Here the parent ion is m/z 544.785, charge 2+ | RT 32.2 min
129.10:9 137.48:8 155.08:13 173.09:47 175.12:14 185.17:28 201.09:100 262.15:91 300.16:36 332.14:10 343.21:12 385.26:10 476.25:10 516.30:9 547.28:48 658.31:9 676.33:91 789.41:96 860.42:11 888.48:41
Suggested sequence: AEVIEAVDSR - 0.99
Calculated monoisotopic mass: 1087.5510 Da
Bond coverage: 7 of 9
Protein: Glycosyl transferase, family 25 (BruAb1_0347, Q57F37)
Residues: 31-40
Species: Brucella abortus
Precursor neutral mass: 1087.555 Da
Fragment ions: 201.09 = b2 | 789.41 = y7 | 676.33 = y6 | 262.15 = y2 | 547.28 = y5 | 173.09 = a2 | 888.48 = y8 | 300.16 = b3 | 175.12 = y1 | 476.25 = y4 | 658.31 = y6-H2O

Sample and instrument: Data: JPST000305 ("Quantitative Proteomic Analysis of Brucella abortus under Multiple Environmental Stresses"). Taxonomy: Brucella abortus. Proteolysis: trypsin. Instrument: Q Exactive.